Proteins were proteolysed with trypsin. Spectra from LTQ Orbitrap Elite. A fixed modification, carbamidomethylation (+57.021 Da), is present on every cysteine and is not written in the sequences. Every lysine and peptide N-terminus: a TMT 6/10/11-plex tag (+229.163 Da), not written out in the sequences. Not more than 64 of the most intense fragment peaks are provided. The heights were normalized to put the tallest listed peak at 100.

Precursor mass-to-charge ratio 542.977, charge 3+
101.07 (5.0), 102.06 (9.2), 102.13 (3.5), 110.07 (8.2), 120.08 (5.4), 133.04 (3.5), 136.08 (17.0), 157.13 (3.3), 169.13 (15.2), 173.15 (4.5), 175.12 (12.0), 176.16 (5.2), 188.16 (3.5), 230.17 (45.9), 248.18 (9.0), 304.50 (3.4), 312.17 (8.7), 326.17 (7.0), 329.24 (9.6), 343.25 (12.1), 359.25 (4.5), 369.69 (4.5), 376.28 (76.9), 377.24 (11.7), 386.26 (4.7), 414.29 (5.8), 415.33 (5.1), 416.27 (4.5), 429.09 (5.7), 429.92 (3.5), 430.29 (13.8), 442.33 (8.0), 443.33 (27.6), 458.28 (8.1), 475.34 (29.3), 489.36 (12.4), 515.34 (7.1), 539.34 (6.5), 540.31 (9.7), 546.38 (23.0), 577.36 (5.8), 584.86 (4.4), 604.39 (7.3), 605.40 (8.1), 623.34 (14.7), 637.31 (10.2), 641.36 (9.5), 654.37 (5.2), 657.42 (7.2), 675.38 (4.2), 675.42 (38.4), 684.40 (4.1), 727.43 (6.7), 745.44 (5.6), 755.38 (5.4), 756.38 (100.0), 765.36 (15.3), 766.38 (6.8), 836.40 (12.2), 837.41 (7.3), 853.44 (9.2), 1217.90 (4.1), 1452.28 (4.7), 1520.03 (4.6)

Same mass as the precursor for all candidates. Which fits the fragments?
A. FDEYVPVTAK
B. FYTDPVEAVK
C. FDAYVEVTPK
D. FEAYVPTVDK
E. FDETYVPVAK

Candidate B, FYTDPVEAVK.

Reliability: very high
What each peak is:
102.06,immonium E
120.08,immonium F
136.08,immonium Y
230.17,tag ion
326.17,int(PVE)
359.25,y1-NH3
376.28,y1
377.24,b1
475.34,y2
540.31,b2
546.38,y3
623.34,b3-H2O
641.36,b3
657.42,y4-H2O
675.42,y4
756.38,b4